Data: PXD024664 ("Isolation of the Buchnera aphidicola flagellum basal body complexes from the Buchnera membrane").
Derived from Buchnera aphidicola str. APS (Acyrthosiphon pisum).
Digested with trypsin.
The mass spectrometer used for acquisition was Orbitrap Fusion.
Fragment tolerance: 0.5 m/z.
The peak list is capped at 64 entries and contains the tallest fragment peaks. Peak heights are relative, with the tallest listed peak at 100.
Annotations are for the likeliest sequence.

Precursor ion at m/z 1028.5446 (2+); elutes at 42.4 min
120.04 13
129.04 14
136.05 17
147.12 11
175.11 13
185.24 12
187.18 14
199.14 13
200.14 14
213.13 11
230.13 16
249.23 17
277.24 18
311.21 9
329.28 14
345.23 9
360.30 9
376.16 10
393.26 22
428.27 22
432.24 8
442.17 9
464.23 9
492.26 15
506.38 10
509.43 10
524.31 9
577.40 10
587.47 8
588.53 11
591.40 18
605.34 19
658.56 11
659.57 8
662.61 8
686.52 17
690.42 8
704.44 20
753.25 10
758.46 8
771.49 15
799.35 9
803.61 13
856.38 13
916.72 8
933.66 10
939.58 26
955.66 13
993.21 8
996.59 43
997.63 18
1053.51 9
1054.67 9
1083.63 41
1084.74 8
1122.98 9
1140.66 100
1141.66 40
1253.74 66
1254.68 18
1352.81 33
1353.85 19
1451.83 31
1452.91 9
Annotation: 175.11 [y1 +R], 393.26 [y3 +AF], 464.23 [y4 +A], 771.49 [y7 +GYS], 939.58 [y9 +PA], 996.59 [y10 +G], 1083.63 [y11 +S], 1140.66 [y12 +G], 1253.74 [y13 +I], 1352.81 [y14 +V], 1451.83 [y15 +V], 277.24 [b2 +IY], 506.38 [b4 +TQ], 605.34 [b5 +V], 704.44 [b6 +V], 803.61 [b7 +V], 916.72 [b8 +I], 360.30 [b3-H2O], 587.47 [b5-H2O], 686.52 [b6-H2O], 955.66 [b9-H2O], 249.23 [a2], 577.40 [a5], 120.04 [imm F], 136.05 [imm Y], 997.63 [y10+i], 1084.74 [y11+i], 1141.66 [y12+i], 1254.68 [y13+i], 1353.85 [y14+i], 1452.91 [y15+i]
Best match: IYTQVVVIGSGPAGYSAAFR (prob. 99%)
Modified residues: none
Formula: C95H146N24O27
Theoretical neutral mass: 2055.0789 Da
Matched intensity: 66%
Backbone bonds with an ion: 13 of 19
Measured neutral mass: 2055.075 Da